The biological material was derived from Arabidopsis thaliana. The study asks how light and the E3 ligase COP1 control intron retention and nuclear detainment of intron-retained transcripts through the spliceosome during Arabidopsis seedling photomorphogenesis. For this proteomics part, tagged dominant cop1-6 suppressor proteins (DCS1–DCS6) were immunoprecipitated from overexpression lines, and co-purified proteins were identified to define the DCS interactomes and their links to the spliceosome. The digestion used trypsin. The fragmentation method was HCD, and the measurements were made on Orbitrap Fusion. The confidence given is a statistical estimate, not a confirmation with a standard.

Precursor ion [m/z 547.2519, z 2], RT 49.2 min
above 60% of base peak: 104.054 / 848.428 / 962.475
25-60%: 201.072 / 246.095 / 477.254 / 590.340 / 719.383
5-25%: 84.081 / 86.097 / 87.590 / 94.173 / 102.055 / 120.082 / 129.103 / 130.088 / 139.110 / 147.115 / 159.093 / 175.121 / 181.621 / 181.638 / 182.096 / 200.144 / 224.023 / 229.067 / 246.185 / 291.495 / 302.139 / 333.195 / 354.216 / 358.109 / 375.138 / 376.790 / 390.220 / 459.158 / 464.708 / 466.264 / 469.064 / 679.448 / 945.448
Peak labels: y1 +K at 147.12 | y2 +W at 333.20 | y3 +G at 390.22 | y4 +S at 477.25 | y5 +L at 590.34 | y6 +E at 719.38 | y7 +E at 848.43 | y8 +N at 962.48 | b2 +MN at 246.10 | b3 +E at 375.14 | y1-H2O at 129.10 | y1-NH3 at 130.09 | y8-NH3 at 945.45 | b2-NH3 at 229.07 | b3-NH3 at 358.11 | imm K-NH3 at 84.08 | imm L/I at 86.10 | imm E at 102.06 | imm M at 104.05 | imm W at 159.09
Plausible peptides:
#1 MNEELSGWK: 0.99
PTMs: none
Mass error: -1.6 ppm
Explained intensity: 76%
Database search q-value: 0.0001
Observed mass: 1092.489 Da
Cleavage: one end was not made by the enzyme
Order not shown by the fragments: none